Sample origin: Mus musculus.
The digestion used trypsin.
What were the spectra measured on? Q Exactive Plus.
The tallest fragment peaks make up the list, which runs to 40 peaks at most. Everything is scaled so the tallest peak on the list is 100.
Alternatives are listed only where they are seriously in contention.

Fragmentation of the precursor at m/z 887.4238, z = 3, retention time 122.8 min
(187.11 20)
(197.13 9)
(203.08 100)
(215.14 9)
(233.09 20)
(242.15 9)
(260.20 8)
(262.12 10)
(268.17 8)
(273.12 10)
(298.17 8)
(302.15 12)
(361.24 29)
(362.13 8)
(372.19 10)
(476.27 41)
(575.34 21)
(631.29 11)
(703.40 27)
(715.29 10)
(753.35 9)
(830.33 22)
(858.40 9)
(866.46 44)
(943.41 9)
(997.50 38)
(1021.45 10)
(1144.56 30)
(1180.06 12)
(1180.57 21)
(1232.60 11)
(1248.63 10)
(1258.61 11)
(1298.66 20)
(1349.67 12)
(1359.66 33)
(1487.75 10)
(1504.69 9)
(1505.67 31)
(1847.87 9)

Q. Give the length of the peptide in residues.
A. Residue count: 23.

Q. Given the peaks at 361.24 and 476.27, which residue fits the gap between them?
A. The peaks are 115.03 apart, matching aspartate (D) with residue mass 115.03.

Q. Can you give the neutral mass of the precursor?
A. 2659.250 Da, obtained as 3 × (m/z − 1.00728).

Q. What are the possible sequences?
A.
1. AMVSNAQLDNEKTNFMYQVDTLK	0.99

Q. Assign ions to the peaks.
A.
b2+: 203.08
y7+: 866.46
y4+: 476.27
y8+: 997.50
y11+: 1359.66
y9+: 1144.56
y3+: 361.24
y6+: 703.40
y5+: 575.34
internal VS: 187.11
b3+: 302.15
y20++: 1180.06
y10+: 1258.61
y12+: 1487.75
internal SNA: 273.12
internal NEK: 372.19
internal NF: 262.12
internal TL: 215.14
internal QL: 242.15
internal TL-H2O: 197.13
y2+: 260.20